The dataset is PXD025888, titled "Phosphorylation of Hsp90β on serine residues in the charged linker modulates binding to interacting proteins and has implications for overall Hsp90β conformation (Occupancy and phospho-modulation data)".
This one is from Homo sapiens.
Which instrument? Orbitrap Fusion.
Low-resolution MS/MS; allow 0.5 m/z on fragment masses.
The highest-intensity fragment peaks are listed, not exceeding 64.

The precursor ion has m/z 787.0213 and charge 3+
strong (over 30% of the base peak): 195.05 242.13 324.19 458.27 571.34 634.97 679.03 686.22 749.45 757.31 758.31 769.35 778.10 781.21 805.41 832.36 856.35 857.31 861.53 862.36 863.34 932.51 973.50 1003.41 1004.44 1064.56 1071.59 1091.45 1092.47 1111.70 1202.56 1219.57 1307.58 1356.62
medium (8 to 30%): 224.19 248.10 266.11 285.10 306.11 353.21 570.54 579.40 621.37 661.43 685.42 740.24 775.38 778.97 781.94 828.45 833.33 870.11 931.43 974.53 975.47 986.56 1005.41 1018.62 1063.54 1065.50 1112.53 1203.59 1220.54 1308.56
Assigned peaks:
242.13: y2 +SK[+8.0142]
458.27: y4 +SE
621.37: y5 +Y
805.41: y7 +PS
862.36: y8 +G
1091.45: y10 +TQ
1219.57: y11 +Q
1356.62: y12 +H
679.03: y12++
1018.62: y19++
1111.70: y21++ +GE
195.05: b2 +HG
324.19: b3 +E
686.22: b7
757.31: b8 +A
856.35: b9 +V
1003.41: b10 +F
570.54: b11++ +H
634.97: b12++ +Q
685.42: b13++ +T
749.45: b14++ +Q
778.10: b15++ +G
870.11: b17++ +PS
224.19: y2-H2O
353.21: y3-H2O
306.11: b3-H2O
740.24: b14-H2O++ or b8-NH3
828.45: y15-H2O++ or a9
781.21: prec-H2O+++
758.31: b8 isotope
857.31: b9 isotope
863.34: y8 isotope
1004.44: b10 isotope
1092.47: y10 isotope
1220.54: y11 isotope
Peptide candidates:
1. HGESGSMAVFHQTQGPSYSESK[+8.0142] [high]
Modifications: a heavy SILAC label on K22; Elemental formula: C93[13C]6H147N27[15N]2O36S; Share of listed intensity explained: 66%; Backbone bonds with an ion: 15 of 21; From protein: Poliovirus receptor (PVR, P15151); Measured neutral mass: 2358.042 Da; Residues whose order the peaks leave open: S4-M7, P16-S17, S19-E20, S21-K22